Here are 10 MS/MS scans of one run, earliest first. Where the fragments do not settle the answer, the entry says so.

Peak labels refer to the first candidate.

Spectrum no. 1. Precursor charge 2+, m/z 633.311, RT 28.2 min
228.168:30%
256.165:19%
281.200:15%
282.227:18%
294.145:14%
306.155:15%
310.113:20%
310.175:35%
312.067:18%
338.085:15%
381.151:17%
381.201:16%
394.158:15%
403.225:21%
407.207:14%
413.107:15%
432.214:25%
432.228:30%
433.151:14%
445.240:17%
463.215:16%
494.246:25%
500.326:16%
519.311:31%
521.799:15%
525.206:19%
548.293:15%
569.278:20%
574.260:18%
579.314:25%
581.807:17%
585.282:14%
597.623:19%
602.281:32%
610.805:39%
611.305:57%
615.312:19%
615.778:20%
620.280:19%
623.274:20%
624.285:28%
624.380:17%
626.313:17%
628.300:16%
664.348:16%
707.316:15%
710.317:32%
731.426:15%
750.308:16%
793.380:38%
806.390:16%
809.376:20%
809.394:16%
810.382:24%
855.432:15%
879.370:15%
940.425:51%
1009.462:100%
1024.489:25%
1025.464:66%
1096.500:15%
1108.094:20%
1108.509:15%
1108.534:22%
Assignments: none made
Peptide matches: no confident match

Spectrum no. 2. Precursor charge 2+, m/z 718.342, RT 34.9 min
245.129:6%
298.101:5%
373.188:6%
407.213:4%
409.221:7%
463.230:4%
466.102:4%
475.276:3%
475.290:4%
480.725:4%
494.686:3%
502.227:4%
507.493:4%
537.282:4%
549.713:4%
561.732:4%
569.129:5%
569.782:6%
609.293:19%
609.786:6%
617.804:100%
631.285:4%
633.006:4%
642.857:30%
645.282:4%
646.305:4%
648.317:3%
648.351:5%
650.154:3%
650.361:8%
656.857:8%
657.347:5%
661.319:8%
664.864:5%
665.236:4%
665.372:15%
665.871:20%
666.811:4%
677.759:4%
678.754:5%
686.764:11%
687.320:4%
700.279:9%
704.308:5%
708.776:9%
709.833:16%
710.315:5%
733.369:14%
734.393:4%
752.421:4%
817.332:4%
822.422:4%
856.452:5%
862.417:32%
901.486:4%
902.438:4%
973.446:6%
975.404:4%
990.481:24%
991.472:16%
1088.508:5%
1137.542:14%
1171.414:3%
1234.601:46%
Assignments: none made
Peptide matches: unidentified

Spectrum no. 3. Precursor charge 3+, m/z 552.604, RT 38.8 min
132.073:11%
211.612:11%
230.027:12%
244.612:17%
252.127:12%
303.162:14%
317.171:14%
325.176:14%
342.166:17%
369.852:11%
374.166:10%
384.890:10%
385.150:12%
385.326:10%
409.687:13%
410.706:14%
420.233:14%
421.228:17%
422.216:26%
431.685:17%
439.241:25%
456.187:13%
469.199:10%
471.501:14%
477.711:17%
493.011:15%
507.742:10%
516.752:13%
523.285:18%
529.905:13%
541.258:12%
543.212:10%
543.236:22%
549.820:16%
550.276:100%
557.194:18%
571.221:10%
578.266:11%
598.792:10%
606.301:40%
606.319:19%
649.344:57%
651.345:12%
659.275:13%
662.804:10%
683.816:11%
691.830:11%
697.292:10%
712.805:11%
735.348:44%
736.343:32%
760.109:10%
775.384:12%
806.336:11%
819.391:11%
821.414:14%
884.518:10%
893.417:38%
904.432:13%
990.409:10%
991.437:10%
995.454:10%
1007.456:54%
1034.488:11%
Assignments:
b(3)^2 211.612
b(5)^2 325.176
b(7)^2 410.706
b(3) 422.216
b(9)-H2O^2 516.752
b(4) 550.276
y(4) 606.301
b(5) 649.344
y(5) 735.348
y(7) 893.417
b(8)-NH3 904.432
y(8) 1007.456
Peptide matches:
1) [Carbamidomethyl]-LHNQVNGTEWSWK (confidence 70%)

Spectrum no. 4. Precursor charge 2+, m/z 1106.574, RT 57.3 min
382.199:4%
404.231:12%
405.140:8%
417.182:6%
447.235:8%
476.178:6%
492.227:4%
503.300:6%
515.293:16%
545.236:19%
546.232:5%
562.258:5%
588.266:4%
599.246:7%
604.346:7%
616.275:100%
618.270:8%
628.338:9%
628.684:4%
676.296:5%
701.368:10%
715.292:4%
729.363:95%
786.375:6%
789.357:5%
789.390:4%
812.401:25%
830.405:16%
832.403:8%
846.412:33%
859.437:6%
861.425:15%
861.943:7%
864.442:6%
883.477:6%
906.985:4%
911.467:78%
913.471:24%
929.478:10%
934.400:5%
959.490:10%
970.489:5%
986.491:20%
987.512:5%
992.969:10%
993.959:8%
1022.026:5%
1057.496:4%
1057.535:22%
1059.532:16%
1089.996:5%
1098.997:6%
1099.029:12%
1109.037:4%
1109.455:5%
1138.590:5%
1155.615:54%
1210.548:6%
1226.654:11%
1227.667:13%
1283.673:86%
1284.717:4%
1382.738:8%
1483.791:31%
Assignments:
b(3) 417.182
y(5) 447.235
b(4) 545.236
y(6) 562.258
b(5)-NH3 599.246
b(5) 616.275
y(7) 676.296
a(6) 701.368
b(6) 729.363
y(8) 789.390
b(7)-H2O 812.401
b(7) 830.405
y(9) 846.412
b(8)-H2O 911.467
b(8) 929.478
y(10) 959.490
b(9) 986.491
b(10) 1057.535
y(12)-NH3 1138.590
y(12) 1155.615
y(13) 1226.654
y(13) isotope 1227.667
y(14) 1283.673
y(15) 1382.738
y(16) 1483.791
Peptide matches:
1) [Carbamidomethyl]-IMDQAITVGAPVIGLNDSGGAR (confidence 75%)

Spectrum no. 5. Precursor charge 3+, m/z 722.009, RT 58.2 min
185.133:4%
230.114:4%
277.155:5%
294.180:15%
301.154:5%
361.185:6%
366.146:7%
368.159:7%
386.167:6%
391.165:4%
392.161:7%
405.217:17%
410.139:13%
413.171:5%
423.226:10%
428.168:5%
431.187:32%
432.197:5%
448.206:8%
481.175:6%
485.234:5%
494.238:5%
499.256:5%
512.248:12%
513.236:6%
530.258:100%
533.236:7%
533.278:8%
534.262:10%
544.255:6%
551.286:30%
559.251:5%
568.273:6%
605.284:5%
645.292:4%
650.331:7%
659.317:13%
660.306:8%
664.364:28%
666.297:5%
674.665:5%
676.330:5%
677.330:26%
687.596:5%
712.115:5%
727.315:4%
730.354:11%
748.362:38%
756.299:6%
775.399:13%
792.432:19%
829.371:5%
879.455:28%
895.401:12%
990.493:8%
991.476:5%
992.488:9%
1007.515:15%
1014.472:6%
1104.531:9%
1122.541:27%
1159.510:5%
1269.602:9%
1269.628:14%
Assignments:
b(2) 230.114
y(2)-NH3 277.155
y(2) 294.180
int NVF 361.185
int FAM[Oxidation] 366.146
y(3)-H2O 405.217
int M[Oxidation]FD 410.139
b(4)-H2O 413.171
y(3) 423.226
b(4) 431.187
int AM[Oxidation]FD 481.175
b(5)-H2O 512.248
b(5)-NH3 513.236
b(5) 530.258
y(4)-H2O 533.278
y(4)-NH3 534.262
y(4) 551.286
b(6)-H2O 659.317
b(6)-NH3 660.306
y(5) 664.364
b(6) 677.330
b(7)-H2O 730.354
b(7) 748.362
y(6)-NH3 775.399
y(6) 792.432
y(7) 879.455
b(8) 895.401
y(8)-NH3 990.493
y(8) 1007.515
y(9)-H2O 1104.531
y(9) 1122.541
y(10) 1269.602
Peptide matches:
1) [Carbamidomethyl]-ATSNVFAM[Oxidation]FDQSQIQEFK (confidence 75%)

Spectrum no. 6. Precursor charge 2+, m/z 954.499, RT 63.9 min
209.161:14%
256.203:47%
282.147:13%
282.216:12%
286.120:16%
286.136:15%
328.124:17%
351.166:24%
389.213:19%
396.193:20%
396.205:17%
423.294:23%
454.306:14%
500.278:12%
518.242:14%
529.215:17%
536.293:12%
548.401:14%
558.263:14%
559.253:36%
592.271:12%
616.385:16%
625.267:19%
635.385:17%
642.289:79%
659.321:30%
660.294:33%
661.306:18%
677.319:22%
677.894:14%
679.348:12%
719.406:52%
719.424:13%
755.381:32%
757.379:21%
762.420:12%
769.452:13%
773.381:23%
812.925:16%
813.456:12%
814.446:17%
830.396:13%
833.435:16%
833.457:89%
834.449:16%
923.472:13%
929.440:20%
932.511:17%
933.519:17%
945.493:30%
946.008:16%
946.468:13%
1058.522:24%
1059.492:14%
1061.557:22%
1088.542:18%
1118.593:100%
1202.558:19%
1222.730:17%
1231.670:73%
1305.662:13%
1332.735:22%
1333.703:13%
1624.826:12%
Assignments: none made
Peptide matches: no reliable match

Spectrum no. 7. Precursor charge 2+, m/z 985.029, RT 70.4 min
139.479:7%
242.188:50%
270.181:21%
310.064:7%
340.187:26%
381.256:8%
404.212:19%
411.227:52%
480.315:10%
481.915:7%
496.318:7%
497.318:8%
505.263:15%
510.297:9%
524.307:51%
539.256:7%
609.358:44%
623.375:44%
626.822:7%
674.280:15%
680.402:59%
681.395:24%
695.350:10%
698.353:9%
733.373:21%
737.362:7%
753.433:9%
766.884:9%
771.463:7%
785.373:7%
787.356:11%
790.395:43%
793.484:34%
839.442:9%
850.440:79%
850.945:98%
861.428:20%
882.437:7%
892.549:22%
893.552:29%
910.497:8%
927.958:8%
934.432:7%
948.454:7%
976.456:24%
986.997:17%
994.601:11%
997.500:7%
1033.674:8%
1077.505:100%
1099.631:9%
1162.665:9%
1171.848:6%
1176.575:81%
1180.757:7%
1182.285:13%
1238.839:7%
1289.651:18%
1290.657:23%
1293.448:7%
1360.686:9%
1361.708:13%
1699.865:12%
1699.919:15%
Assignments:
a(2) 242.188
b(2) 270.181
int PLE 340.187
y(4) 404.212
int PLEA 411.227
b(4) 480.315
y(5) 505.263
int PLEAL 524.307
y(11)^2 539.256
b(5) 609.358
int PLEALV 623.375
b(6) 680.402
y(7) 733.373
y(8) 790.395
b(7) 793.484
y(17)^2 850.440
y(17)^2 isotope 850.945
y(9) 861.428
b(8) 892.549
y(10) 976.456
y(11) 1077.505
y(12) 1176.575
y(13) 1289.651
y(13) isotope 1290.657
y(14) 1360.686
y(17) 1699.865
Peptide matches:
1) [Carbamidomethyl]-VLPLEALVTDAGEVTEAGK (confidence 70%)

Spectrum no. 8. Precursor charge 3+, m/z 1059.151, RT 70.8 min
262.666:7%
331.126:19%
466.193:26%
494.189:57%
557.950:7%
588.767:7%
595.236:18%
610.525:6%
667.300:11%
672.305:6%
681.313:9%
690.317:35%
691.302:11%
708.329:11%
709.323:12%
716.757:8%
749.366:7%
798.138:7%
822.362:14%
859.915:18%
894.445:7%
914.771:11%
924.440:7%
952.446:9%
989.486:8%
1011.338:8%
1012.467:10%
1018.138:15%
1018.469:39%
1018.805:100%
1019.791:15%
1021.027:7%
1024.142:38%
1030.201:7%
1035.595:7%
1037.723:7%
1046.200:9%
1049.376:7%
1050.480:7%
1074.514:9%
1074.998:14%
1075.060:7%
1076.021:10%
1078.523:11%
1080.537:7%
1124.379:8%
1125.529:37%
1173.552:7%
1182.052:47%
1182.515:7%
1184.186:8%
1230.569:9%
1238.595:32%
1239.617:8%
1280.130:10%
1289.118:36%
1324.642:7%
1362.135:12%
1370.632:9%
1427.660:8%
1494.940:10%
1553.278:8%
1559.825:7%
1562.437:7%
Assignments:
b(3) 331.126
a(4) 466.193
b(4) 494.189
b(5) 595.236
b(6)-H2O 690.317
b(6)-NH3 691.302
b(6) 708.329
b(7) 822.362
y(7) 924.440
Peptide matches:
1) DTNYTLNTDSLDWALYDHLM[Carbamidomethyl]DFLADR (confidence 20%)
2) DTNYTLNTDSLDWALYDHLMD[Carbamidomethyl]FLADR (confidence 5%)
3) DTNYTLNTDSLDWALYDH[Carbamidomethyl]LMDFLADR (confidence 5%)
4) DTNYTLNTDSLDWALYDHLMDFLAD[Carbamidomethyl]R (confidence 5%)

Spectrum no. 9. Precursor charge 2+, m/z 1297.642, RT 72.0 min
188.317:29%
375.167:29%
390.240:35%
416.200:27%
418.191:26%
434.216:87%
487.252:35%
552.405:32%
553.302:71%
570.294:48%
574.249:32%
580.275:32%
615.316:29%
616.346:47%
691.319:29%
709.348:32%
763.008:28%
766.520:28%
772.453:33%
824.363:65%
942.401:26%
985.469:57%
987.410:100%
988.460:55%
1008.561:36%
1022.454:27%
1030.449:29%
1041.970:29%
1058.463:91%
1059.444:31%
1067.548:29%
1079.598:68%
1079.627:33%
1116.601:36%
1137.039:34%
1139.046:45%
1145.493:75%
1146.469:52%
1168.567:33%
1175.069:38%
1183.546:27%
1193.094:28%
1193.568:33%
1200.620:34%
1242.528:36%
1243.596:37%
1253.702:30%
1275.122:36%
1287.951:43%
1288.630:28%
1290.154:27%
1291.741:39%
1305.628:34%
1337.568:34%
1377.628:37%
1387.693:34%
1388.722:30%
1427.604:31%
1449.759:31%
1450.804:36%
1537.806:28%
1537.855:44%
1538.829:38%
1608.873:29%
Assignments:
y(4) 390.240
y(5) 553.302
b(4) 580.275
b(5)-H2O 691.319
b(7) 987.410
y(9) 1008.561
a(8) 1030.449
b(8) 1058.463
y(10) 1079.598
b(9) 1145.493
b(10) 1242.528
parent-H2O^2 1288.630
Peptide matches:
1) [Carbamidomethyl]-FDIFEDYASPTTAAQTLLYTAAK (confidence 35%)

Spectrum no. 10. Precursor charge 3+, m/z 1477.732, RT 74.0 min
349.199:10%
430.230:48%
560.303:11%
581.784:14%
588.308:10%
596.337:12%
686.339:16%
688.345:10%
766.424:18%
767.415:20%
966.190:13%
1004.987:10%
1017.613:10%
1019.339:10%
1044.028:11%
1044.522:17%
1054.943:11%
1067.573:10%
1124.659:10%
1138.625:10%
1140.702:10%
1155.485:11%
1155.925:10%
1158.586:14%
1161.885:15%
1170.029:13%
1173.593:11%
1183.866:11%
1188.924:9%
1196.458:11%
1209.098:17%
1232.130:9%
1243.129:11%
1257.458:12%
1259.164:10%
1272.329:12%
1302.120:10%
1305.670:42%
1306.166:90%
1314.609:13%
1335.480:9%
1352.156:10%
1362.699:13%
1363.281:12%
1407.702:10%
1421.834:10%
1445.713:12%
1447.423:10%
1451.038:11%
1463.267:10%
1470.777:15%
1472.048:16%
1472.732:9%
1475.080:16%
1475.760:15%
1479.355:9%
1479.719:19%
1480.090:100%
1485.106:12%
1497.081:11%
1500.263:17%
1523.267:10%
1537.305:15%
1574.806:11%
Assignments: none made
Peptide matches: not identified

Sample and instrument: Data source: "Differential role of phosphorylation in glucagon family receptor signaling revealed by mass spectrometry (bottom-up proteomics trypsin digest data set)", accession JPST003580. Origin (species): Homo sapiens. The sample: strain: FreeStyle 293-F; material: cells; treatment: vehicle (DMSO); time: 10 min. Enzyme used for proteolysis: trypsin.